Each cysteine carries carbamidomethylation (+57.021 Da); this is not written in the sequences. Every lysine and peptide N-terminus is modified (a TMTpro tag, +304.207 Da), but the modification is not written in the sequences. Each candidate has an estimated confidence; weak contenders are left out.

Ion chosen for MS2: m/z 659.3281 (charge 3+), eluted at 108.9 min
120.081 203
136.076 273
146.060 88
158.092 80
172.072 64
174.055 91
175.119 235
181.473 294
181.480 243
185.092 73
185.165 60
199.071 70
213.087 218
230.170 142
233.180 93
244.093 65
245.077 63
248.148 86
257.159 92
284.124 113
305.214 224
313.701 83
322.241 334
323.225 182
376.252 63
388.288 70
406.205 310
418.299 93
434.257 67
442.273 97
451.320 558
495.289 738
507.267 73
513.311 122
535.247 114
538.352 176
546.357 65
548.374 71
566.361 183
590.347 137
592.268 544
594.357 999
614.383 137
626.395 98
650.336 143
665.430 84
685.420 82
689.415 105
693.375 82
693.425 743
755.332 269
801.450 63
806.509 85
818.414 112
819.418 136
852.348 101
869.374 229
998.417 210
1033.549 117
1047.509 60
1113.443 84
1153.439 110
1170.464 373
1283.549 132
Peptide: W[+3.9949]VVIGDENYGEGSSR 90%
Mods: oxidation to kynurenine on W1
Elemental formula: C79[13C]7H131N21[15N]2O30
Calculated mass: 1974.9608 Da
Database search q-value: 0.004
Residues whose order the peaks leave open: G12-S14
Identified fragments:
120.081 203 unknown
136.076 273 Imm-Y
146.060 88 unknown
158.092 80 y_1-NH3
172.072 64 unknown
174.055 91 unknown
175.119 235 y_1
181.473 294 unknown
181.480 243 unknown
185.092 73 unknown
185.165 60 unknown
199.071 70 unknown
213.087 218 unknown
230.170 142 unknown
233.180 93 unknown
244.093 65 EN internal
245.077 63 DE internal
248.148 86 unknown
257.159 92 unknown
284.124 113 unknown
305.214 224 cleaved tag
313.701 83 unknown
322.241 334 unknown
323.225 182 unknown
376.252 63 unknown
388.288 70 unknown
406.205 310 y_4
418.299 93 unknown
434.257 67 unknown
442.273 97 unknown
451.320 558 unknown
495.289 738 b_1
507.267 73 unknown
513.311 122 unknown
535.247 114 y_5
538.352 176 unknown
546.357 65 unknown
548.374 71 unknown
566.361 183 a_2
590.347 137 unknown
592.268 544 y_6
594.357 999 b_2
614.383 137 unknown
626.395 98 unknown
650.336 143 unknown
665.430 84 a_3
685.420 82 unknown
689.415 105 unknown
693.375 82 unknown
693.425 743 b_3
755.332 269 y_7
801.450 63 unknown
806.509 85 b_4
818.414 112 unknown
819.418 136 unknown
852.348 101 y_8-NH3
869.374 229 y_8
998.417 210 y_9
1033.549 117 unknown
1047.509 60 unknown
1113.443 84 y_10
1153.439 110 y_11-NH3
1170.464 373 y_11
1283.549 132 y_12

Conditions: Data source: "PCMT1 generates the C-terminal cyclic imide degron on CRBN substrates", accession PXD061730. The study covers Homo sapiens and Mus musculus. Sample details: run type: fraction series; material: hippocampus; tmt channels: wild type and Crbn knockout mice (4 each); fraction: 4. Proteins were proteolysed with trypsin. Instrument: Orbitrap Eclipse; fragmentation: HCD.